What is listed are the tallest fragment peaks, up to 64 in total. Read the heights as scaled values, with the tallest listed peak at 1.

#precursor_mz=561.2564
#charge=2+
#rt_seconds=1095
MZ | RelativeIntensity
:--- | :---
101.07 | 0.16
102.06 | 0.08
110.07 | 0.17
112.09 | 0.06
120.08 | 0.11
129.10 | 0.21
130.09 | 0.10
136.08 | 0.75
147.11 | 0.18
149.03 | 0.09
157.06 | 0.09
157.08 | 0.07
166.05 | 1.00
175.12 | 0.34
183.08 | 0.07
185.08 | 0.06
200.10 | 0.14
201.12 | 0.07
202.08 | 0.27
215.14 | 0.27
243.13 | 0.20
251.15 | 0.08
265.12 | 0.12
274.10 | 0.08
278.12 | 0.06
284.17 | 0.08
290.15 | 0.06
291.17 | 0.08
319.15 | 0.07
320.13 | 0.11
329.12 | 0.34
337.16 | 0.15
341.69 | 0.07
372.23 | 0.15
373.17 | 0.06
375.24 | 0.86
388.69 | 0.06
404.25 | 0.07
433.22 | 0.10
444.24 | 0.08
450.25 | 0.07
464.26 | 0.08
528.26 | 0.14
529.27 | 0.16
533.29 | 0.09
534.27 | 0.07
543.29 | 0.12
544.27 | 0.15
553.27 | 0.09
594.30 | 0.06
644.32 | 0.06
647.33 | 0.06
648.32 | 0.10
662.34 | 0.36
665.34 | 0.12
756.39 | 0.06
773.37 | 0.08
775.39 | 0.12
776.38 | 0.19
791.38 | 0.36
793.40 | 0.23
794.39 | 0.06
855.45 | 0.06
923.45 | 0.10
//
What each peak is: 166.05 y1, 136.08 Y immonium, 329.12 y2, 215.14 LT internal, 793.40 b7, 776.38 b7-NH3, 110.07 H immonium, 101.07 a1, 337.16 b3, 200.10 b2, 265.12 y2-CH4SO, 665.34 b6, 775.39 b7-H2O, 320.13 b3-NH3, 433.22 b4-NH3, 648.32 b6-NH3, 102.06 y1-CH4SO, 251.15 HL internal, 450.25 b4, 183.08 b2-NH3, 319.15 b3-H2O, 534.27 b5-NH3, 647.33 b6-H2O, 388.69 b7-NH3++
Shortlist:
* QAHLTNQYM[Oxidation] (confidence 0.99)
Mods: oxidation on M9; Theoretical neutral mass: 1120.4971 Da; Matched intensity: 46%; Organism: Homo sapiens; Specificity: one end was not made by the enzyme; Stretches of unproven order: Q1-A2, T5-N6

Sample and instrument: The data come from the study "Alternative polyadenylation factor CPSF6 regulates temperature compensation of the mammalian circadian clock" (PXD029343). Sample source (organism): Homo sapiens. Sample conditions: strain: U-2 OS; material: cells. Protease used: trypsin. Fragment spectra were generated by HCD and measured on Q Exactive HF.